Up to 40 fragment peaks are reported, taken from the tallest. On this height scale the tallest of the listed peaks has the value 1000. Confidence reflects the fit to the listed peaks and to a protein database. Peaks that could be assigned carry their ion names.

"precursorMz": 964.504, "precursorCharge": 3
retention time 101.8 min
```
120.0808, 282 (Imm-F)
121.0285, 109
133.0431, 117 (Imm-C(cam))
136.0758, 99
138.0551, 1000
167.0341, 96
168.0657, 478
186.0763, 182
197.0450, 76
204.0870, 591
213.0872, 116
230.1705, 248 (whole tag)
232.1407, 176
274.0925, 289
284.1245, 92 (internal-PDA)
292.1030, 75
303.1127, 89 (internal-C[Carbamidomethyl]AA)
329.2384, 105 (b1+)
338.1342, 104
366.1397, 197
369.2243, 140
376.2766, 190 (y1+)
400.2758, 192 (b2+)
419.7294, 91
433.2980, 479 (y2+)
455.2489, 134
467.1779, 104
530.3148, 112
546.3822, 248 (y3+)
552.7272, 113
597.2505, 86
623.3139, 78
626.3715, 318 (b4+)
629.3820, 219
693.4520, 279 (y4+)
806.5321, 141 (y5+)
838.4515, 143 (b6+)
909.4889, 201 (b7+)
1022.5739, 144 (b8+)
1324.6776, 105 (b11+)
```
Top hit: [TMT6plex]-VAPEPDALC[Carbamidomethyl]AAFQDNEQLFLGK[TMT6plex] [0.99]
Modifications: a TMT 6/10/11-plex tag on the N-terminus, carbamidomethylation on C9 and a TMT 6/10/11-plex tag on K22
Monoisotopic mass: 2890.4941 Da
Protein's organism: Canis lupus
Measured neutral mass: 2890.490 Da
Specificity: one end was not made by the enzyme

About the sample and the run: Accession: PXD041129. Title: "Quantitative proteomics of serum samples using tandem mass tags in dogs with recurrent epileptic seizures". organism=Canis lupus. Proteins were cut into peptides with trypsin. MS used: Q Exactive.